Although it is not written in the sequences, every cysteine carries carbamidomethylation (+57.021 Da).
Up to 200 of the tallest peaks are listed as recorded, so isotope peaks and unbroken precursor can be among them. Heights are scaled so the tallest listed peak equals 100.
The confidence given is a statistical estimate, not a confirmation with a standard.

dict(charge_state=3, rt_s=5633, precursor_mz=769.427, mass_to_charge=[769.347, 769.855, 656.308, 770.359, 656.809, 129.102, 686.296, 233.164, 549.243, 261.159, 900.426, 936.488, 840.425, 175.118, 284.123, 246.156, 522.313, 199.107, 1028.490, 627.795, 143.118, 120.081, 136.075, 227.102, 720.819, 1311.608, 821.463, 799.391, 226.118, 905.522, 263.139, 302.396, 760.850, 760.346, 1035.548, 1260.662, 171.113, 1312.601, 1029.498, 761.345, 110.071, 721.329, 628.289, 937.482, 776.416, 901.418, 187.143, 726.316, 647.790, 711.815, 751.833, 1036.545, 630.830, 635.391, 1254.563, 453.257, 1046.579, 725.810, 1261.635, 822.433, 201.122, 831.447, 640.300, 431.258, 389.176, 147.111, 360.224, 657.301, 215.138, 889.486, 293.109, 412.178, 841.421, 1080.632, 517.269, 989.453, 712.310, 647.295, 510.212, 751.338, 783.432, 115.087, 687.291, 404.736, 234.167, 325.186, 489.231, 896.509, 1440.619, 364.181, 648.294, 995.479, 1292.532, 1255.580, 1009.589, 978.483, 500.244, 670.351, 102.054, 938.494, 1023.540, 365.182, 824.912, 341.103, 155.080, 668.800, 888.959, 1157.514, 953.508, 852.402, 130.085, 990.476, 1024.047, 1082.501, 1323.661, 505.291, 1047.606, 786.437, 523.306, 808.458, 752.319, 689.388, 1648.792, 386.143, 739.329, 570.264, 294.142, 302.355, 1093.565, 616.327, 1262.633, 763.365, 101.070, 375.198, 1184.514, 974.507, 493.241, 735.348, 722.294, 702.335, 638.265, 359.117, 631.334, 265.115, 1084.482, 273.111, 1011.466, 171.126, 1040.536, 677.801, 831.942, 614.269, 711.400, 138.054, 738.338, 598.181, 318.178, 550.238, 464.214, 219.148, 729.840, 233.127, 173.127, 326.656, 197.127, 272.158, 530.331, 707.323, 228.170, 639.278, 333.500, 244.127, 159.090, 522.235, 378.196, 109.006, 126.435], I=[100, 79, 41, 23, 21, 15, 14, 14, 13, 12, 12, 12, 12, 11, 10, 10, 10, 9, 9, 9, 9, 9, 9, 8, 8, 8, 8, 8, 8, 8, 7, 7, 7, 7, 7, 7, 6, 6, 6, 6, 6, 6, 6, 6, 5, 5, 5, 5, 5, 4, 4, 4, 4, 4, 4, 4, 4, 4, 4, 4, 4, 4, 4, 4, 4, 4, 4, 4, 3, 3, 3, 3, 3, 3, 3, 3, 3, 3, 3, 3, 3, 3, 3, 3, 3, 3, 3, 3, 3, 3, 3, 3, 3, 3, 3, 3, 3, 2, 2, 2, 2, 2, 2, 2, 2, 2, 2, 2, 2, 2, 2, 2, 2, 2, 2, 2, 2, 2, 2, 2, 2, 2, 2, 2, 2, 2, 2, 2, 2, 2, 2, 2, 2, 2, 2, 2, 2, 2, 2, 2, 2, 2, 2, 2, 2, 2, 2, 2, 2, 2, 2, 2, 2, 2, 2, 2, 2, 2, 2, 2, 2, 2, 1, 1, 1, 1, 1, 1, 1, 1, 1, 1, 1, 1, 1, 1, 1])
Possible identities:
- LFVAVKPYQPQVDGEIPLHR (99%)
Elemental formula: C108H168N28O28; Theoretical neutral mass: 2305.2583 Da; Protein's organism: Mus musculus; Order taken from the database: L1-F2, Y8-Q9, P10-Q11, G14-E15, P17-H19
Identified fragments: 233.164 is a2 | 261.159 is b2 | 936.488 is y8 | 175.118 is y1 | 522.313 is y4 | 120.081 is Imm-F | 136.075 is Imm-Y | 821.463 is y7 | 1035.548 is y9 | 1260.662 is y11 | 110.071 is Imm-H | 937.482 is y8 13C | 776.416 is y13++ | 1036.545 is y9 13C | 630.830 is y11++ | 635.391 is y5 | 1046.579 is b9 | 431.258 is b4 | 389.176 is int(PYQ) | 360.224 is b3 | 517.269 is int(KPYQ) | 234.167 is a2 13C | 325.186 is int(PQV) | 102.054 is Imm-E | 938.494 is y8 13C2 | 1023.540 is y18++ | 824.912 is y14++ | 888.959 is y15++ | 1024.047 is y18++ 13C | 505.291 is y4-NH3 | 1648.792 is y14 | 101.070 is Imm-Q | 631.334 is y11++ 13C | 318.178 is int(FVA) | 530.331 is b5

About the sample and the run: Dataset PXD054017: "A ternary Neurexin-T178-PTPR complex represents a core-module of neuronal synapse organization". Organisms in this study: Mus musculus and Rattus norvegicus. Recorded for this sample: material: brain membrane fraction; treatment: none (input membranes); method: Q Exactive HF-X, HCD top25. The digesting enzyme was trypsin. Fragmentation = HCD.